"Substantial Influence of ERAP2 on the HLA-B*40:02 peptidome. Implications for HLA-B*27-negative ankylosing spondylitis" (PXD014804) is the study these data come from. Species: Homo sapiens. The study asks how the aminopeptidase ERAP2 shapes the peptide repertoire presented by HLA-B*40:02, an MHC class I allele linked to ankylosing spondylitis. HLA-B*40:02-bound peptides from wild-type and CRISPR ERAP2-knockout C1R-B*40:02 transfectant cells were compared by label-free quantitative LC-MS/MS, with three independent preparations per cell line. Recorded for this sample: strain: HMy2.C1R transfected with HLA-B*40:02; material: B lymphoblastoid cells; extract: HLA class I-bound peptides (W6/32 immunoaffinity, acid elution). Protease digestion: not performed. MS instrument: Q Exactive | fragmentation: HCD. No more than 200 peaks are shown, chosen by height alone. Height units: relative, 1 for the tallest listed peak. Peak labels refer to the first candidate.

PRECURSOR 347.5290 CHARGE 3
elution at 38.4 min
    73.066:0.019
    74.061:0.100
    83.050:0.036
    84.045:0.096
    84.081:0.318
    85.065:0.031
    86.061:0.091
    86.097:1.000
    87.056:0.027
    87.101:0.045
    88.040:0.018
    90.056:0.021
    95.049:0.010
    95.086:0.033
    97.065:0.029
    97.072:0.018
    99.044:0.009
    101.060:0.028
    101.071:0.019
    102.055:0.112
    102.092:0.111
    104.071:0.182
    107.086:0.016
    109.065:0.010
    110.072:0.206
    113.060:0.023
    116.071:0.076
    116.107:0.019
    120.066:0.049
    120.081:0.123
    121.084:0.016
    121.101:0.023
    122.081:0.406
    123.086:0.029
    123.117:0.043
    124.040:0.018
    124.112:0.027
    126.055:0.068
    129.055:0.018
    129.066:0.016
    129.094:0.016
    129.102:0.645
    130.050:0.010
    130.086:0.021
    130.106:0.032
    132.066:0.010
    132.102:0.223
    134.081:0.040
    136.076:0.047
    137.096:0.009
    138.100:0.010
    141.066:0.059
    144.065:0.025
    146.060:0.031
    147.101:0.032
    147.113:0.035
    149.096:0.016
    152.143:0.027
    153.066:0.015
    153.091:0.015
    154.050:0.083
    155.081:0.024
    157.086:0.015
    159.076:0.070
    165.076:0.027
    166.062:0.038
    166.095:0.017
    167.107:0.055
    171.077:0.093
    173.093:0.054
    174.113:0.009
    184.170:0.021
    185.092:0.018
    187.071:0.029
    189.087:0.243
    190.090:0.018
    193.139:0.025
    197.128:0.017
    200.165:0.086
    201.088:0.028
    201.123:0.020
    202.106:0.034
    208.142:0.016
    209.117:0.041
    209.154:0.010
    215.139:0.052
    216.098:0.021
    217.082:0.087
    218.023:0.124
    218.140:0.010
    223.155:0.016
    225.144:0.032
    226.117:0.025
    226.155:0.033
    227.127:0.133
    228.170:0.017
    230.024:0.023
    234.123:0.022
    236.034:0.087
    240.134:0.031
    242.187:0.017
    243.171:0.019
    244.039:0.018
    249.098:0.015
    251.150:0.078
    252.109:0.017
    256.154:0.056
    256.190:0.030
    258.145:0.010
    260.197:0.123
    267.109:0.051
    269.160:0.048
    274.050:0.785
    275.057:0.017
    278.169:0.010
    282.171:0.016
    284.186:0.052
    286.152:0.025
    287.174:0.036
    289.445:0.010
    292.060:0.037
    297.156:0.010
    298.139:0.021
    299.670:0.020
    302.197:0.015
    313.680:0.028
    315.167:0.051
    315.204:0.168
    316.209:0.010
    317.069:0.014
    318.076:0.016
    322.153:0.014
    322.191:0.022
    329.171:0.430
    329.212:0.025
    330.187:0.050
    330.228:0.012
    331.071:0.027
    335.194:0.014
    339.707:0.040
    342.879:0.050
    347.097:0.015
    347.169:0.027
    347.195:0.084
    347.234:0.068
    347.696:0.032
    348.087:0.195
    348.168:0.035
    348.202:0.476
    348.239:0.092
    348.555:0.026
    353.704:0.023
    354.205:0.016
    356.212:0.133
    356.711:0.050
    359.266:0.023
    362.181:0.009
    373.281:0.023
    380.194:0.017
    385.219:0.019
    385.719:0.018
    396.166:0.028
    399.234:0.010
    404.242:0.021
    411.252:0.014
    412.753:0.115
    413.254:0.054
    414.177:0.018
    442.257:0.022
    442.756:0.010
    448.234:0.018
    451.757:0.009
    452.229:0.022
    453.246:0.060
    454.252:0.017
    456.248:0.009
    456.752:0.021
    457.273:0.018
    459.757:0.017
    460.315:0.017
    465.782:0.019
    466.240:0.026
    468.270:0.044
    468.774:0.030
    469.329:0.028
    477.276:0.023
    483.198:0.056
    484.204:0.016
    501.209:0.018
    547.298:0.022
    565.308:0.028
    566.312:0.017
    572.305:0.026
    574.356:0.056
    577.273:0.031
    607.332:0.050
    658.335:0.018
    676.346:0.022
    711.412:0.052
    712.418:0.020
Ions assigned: y1 = 132.102; y2 = 260.197; y3 = 359.266; y4 = 460.315; y5 = 574.356; y6 = 711.412; y6 2+ = 356.212; y7 2+ = 412.753; y8 2+ = 477.276; b2 = 217.082; y2-H2O = 242.187; y2-NH3 = 243.171; y7-NH3 2+ = 404.242; y8-H2O 2+ = 468.270; a2 = 189.087; internal NTV-H2O = 297.156; internal NTV = 315.167; internal EIH-H2O = 362.181; internal EIH = 380.194; internal IHNT = 466.240; imm T = 74.061; imm E-H2O = 84.045; imm K-NH3 = 84.081; imm L/I = 86.097; imm N = 87.056; imm E = 102.055; imm H = 110.072; imm L/I isotope = 87.101; a2 isotope = 190.090; y6 2+ isotope = 356.711; y7 2+ isotope = 413.254; y8-H2O 2+ isotope = 468.774; y6 isotope = 712.418
Proposed sequence: SEIHNTVKI 99%
Modified residues: none | Formula: C45H77N13O15 | Matched intensity: 29% | Backbone bonds with an ion: 8 of 8 | Protein: Centromere/kinetochore protein zw10 homolog (ZW10, O43264) | Organism: Homo sapiens | Order not shown by the fragments: none